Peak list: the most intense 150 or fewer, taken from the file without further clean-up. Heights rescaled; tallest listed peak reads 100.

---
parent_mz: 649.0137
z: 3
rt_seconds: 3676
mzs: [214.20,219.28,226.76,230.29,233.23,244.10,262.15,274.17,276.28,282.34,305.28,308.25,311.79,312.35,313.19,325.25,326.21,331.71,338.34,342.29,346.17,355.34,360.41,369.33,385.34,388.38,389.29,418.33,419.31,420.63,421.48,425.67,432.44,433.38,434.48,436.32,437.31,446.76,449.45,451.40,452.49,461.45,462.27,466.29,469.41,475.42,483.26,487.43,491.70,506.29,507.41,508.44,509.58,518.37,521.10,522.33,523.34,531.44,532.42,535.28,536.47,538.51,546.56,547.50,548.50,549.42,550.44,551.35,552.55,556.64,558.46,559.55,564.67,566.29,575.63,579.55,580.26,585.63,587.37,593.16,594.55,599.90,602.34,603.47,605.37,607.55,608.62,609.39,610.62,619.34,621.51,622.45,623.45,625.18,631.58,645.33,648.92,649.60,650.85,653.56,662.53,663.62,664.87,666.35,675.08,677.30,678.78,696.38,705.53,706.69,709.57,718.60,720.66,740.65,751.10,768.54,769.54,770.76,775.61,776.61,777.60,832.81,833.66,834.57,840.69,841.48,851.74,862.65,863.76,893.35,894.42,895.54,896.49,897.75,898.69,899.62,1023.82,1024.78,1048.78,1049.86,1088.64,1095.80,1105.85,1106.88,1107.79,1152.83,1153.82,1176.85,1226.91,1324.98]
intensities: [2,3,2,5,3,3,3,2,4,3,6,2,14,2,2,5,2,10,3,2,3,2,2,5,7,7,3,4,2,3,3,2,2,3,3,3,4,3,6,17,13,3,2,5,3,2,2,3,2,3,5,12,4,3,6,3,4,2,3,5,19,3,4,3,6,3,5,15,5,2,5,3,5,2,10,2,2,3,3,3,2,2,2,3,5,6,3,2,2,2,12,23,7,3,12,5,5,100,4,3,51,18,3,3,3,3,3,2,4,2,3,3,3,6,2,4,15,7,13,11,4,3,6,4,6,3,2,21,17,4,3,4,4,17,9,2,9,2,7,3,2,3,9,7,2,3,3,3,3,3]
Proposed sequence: [+304.2071]-M[+15.9949]VAFAGWSLPVQYR (confidence 99%)
PTMs: a TMTpro tag on the N-terminus and oxidation on M1; Molecular formula: C85[13C]7H138N20[15N]2O22S; Share of listed intensity explained: 29%; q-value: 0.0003; Species: Mus musculus; Residues whose order the peaks leave open: M1-V2, P10-V11, Y13-R14
What each peak is: 338.34 is y2, 388.38 is y6++, 466.29 is y3, 548.50 is y4-NH3, 551.35 is b2, 552.55 is b2 iso1, 594.55 is a3, 622.45 is b3, 623.45 is b3 iso1, 662.53 is y5, 663.62 is y5 iso1, 740.65 is b11++, 769.54 is b4, 775.61 is y6, 840.69 is b5, 862.65 is y7, 897.75 is b6, 898.69 is b6 iso1, 1048.78 is y8, 1049.86 is y8 iso1, 1105.85 is y9, 1106.88 is y9 iso1, 1176.85 is y10

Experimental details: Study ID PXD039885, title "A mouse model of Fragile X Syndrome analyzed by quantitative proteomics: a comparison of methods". The sample comes from Mus musculus. Experimental condition: material: cerebellum; tmt mix: wild type and Fmr1 knockout. Protein digestion was performed with trypsin. Mass spectrometer: Orbitrap Eclipse. Fragmentation method: HCD. Fragments were measured at unit resolution, so match them within 0.5 m/z.